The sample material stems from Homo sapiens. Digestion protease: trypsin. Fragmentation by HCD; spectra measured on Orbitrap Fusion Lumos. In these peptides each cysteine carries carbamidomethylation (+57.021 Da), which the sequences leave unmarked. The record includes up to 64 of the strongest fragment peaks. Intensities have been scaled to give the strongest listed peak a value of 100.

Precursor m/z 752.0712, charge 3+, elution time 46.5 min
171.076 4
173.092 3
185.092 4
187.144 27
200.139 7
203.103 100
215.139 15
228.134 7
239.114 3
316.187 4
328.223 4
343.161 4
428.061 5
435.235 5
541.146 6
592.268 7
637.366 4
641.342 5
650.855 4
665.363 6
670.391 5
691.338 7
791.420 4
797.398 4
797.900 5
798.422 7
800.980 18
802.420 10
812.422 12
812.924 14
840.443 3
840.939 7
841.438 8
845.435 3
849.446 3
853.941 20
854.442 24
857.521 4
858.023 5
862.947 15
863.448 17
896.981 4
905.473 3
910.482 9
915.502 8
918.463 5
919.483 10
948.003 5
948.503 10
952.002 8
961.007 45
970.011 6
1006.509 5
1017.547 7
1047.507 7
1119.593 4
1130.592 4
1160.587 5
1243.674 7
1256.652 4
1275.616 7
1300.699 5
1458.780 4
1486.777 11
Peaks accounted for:
  203.10 y2 +PS
  316.19 y3 +L
  215.14 b2 +TL
  328.22 b3 +L
  665.36 b6 +AEH
  802.42 b7 +H
  915.50 b8 +I
  1130.59 b10 +TN
  1243.67 b11 +L
  1300.70 b12 +G
  650.86 b12^2
  1486.78 b13 +W
  812.42 b14^2 +H
  862.95 b15^2 +T
  919.48 b16^2 +L
  970.01 b17^2 +T
  185.09 y2-18
  853.94 b15-18^2
  910.48 b16-18^2
  961.01 b17-18^2
  1017.55 b18-18^2
  187.14 a2
  637.37 a6
  1458.78 a13
  200.14 int NL-28
  228.13 int NL
  239.11 int HT
  812.92 b14^2+i
  854.44 b15-18^2+i
  863.45 b15^2+i
Putative peptide: TLLAEHHITNLGWHTLTLPS
Confidence: 0.99
Mods: none | Calculated mass: 2253.1906 Da | Error: +0.5 ppm | Cleavages seen: 14 of 19 | Neutral mass: 2253.192 Da | Termini: one end was not made by the enzyme